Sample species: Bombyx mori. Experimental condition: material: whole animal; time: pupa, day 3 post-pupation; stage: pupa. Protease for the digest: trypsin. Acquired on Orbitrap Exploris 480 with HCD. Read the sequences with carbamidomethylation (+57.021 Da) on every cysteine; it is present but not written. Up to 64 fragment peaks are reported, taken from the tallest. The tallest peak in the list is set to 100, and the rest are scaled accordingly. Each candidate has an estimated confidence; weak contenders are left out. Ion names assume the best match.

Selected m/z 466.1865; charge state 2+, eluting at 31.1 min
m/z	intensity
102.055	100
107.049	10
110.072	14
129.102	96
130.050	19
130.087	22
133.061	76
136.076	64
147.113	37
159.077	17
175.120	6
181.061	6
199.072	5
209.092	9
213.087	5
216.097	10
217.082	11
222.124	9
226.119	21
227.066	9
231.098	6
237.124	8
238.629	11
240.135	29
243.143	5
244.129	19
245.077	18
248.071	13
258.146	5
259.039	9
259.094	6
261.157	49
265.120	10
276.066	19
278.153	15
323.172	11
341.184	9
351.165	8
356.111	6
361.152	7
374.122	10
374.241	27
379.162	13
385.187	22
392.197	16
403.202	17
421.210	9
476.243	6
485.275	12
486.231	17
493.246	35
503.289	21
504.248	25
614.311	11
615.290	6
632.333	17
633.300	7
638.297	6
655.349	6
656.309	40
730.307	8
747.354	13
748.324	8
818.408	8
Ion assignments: 147.113: y1 +K; 278.153: y2 +M; 392.197: y3 +N; 493.246: y4 +T; 656.309: y5 +Y; 276.066: b2 +DC; 129.102: y1-H2O; 130.087: y1-NH3; 638.297: y5-H2O; 248.071: a2; 361.152: int YTN-H2O; 379.162: int YTN; 136.076: imm(Y)
ID: DCYTNMK, probability 0.98
PTMs: only the fixed ones; Molecular formula: C37H58N10O14S2; Calculated monoisotopic mass: 930.3575 Da; Precursor mass error: +1.0 ppm; Intensity explained: 33%; Bonds covered: 5 of 6; Order not shown by the fragments: D1-C2